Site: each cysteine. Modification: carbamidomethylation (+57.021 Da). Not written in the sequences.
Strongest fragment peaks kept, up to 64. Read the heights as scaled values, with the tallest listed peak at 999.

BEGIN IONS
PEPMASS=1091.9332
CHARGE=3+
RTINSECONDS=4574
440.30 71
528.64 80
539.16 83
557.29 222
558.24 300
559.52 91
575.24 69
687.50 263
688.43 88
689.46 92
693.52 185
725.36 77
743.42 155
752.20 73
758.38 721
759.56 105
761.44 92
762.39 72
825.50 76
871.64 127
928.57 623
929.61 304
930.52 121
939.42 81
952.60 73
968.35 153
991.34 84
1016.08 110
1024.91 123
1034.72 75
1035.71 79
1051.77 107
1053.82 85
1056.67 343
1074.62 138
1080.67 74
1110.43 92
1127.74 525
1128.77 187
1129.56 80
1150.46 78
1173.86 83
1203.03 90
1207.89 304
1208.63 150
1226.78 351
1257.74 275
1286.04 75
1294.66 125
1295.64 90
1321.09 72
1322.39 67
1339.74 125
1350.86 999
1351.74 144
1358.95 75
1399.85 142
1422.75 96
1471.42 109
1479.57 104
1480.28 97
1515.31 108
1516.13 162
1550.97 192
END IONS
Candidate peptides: {"QIQLNILEVKNPETDAQLVAQGIAEQLAAR": "99%"}
Modifications: none | Theoretical neutral mass: 3272.7729 Da | Precursor mass error: +1.5 ppm | Intensity explained: 50% | Cleavages seen: 15 of 29 | Residues whose order the peaks leave open: Q1-E8, K10-N11, P12-Q17, A29-R30
Explained peaks: 558.24 (y5) | 687.50 (y6) | 688.43 (y6 iso1) | 693.52 (b6-NH3) | 758.38 (y7) | 759.56 (y7 iso1) | 871.64 (y8) | 928.57 (y9) | 929.61 (y9 iso1) | 952.60 (b8) | 968.35 (b17++) | 991.34 (y19++) | 1024.91 (b18++) | 1034.72 (b9-NH3) | 1051.77 (b9) | 1056.67 (y10) | 1127.74 (y11) | 1128.77 (y11 iso1) | 1173.86 (b21++) | 1226.78 (y12) | 1294.66 (b24++) | 1358.95 (b25++) | 1422.75 (b26++) | 1479.57 (b27++) | 1515.31 (b28++)

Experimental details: Sampled organism(s): Cutibacterium granulosum DSM 20700. The proteins were cleaved with trypsin. The peptide ions were fragmented by CID; the mass spectrometer was Orbitrap Fusion Lumos. Fragments were measured at unit resolution, so match them within 0.5 m/z.